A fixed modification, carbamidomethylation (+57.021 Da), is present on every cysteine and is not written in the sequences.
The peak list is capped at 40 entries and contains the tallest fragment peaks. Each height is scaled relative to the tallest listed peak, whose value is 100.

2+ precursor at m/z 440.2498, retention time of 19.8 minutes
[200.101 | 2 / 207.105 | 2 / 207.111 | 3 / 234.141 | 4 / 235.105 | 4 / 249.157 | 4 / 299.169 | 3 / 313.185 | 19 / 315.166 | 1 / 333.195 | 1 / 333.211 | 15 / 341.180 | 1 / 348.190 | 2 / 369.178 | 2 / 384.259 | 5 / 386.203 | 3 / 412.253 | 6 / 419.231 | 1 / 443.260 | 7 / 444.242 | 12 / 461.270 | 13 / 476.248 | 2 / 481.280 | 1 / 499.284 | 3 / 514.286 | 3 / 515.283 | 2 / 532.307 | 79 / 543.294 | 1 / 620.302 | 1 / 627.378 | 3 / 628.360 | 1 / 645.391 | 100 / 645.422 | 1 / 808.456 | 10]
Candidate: AYIAQVSK [very high, 99%]
Modified residues: none
Precursor error: -1.3 ppm
Matched intensity: 92%
Cleavages seen: 6 of 7
Protein: PHB granule-associated protein, phasin2 (CCNA_02242, A0A0H3CBK2)
Residues: 106-113
Protein's organism: Caulobacter vibrioides
Peak labels: 200.101 [AQ internal] | 207.111 [a2] | 234.141 [y2] | 235.105 [b2] | 299.169 [AQV internal] | 313.185 [IAQ internal] | 315.166 [QVS internal] | 333.211 [y3] | 348.190 [b3] | 386.203 [AQVS internal] | 412.253 [IAQV internal] | 419.231 [b4] | 443.260 [y4-18] | 444.242 [y4-17] | 461.270 [y4] | 476.248 [YIAQ internal] | 515.283 [y5-17] | 532.307 [y5] | 627.378 [y6-18] | 628.360 [y6-17] | 645.391 [y6] | 808.456 [y7]

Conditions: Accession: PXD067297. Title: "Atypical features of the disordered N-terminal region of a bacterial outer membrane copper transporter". Species of origin: Caulobacter vibrioides NA1000. Sample details: strain: NA1000; medium: PYE. The digesting enzyme was trypsin. Instrument for these spectra: timsTOF Pro.